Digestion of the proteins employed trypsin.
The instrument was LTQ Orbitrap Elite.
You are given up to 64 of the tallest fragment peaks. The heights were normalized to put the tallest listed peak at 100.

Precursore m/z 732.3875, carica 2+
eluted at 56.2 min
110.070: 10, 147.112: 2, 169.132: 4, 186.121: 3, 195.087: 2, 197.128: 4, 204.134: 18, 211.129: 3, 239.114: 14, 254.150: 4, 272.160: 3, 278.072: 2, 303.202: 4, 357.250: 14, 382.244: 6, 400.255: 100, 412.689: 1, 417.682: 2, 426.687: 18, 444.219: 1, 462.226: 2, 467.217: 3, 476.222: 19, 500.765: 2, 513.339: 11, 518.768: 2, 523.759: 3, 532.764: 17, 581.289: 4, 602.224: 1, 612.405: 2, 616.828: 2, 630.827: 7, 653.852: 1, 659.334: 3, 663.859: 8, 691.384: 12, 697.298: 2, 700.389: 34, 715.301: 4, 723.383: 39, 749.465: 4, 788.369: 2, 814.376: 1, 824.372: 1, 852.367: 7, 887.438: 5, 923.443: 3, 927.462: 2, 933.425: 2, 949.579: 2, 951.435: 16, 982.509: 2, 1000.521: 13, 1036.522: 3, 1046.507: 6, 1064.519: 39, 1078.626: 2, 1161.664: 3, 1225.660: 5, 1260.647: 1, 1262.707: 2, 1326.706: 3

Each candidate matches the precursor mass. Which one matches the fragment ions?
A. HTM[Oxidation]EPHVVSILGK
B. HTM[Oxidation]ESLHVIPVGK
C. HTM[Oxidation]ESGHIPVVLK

Chosen: B (HTM[Oxidation]ESLHVIPVGK). How many b and y ions match? 11 for A, 25 for B and 9 for C.

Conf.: 99%
Annotation: immonium H 110.070, y1 147.112, internal PV-CO 169.132, internal PV 197.128, y2 204.134, b2 239.114, internal PVG 254.150, y3 303.202, y4-H2O 382.244, y4 400.255, b7-H2O^2 417.682, b7^2 426.687, b8-H2O^2 467.217, b8^2 476.222, y5 513.339, b9-H2O^2 523.759, b9^2 532.764, b10^2 581.289, b5 602.224, y6 612.405, b11^2 630.827, b12^2 659.334, y12^2 663.859, b6-H2O 697.298, precursor-CH4SO^2 700.389, b6 715.301, precursor-H2O^2 723.383, y7 749.465, b7-CH4SO 788.369, a7 824.372, b7 852.367, b8-CH4SO 887.438, a8 923.443, b8-H2O 933.425, y9 949.579, b8 951.435, b9-CH4SO 1000.521, a9 1036.522, b9-H2O 1046.507, b9 1064.519, y10 1078.626, y11-CH4SO 1161.664, y11 1225.660, b11 1260.647, y12-CH4SO 1262.707, y12 1326.706